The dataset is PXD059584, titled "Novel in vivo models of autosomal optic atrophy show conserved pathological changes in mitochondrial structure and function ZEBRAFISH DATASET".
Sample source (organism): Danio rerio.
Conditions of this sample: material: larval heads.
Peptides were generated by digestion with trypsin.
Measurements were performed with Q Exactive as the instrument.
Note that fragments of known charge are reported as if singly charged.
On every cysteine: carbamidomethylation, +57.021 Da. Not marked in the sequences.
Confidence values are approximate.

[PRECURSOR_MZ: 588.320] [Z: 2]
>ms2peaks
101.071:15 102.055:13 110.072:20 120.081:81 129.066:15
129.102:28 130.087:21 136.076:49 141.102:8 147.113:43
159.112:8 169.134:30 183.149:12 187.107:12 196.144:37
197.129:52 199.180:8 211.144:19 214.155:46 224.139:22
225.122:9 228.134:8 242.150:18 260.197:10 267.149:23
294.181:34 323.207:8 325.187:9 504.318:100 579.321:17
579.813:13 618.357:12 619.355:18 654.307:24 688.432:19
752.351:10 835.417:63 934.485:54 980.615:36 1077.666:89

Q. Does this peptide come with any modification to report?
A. No reportable modification.

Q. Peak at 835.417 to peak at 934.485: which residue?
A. Between the peaks lies a gap of 99.068, matching valine (V), for which the residue mass is 99.068.

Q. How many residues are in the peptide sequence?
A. Length: 10 residues.

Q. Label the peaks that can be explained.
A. 504.32 [y4], 120.08 [immonium F], 835.42 [y7], 934.49 [y8], 214.16 [a2], 147.11 [y1], 294.18 [y2], 129.10 [y1-18], 654.31 [b6-18], 224.14 [b2-18], 130.09 [y1-17], 211.14 [int PL], 242.15 [b2], 579.32 [precursor-18(2+)], 101.07 [a1], 579.81 [precursor-17(2+)], 102.06 [immonium E], 187.11 [int VS], 183.15 [int PL-28], 752.35 [b7-17], 225.12 [b2-17], 159.11 [int VS-28], 323.21 [b3-18]

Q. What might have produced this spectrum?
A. QIVSEDPLFK
Certainty: 99%
Also possible: none

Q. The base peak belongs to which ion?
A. The peak at m/z 504.318 is the ion y4, which here means the last 4 residues (PLFK), charge 1+.

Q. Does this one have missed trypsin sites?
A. No missed sites.

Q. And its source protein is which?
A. Fetuin B (fetub, E7FE90), residues 487 to 496.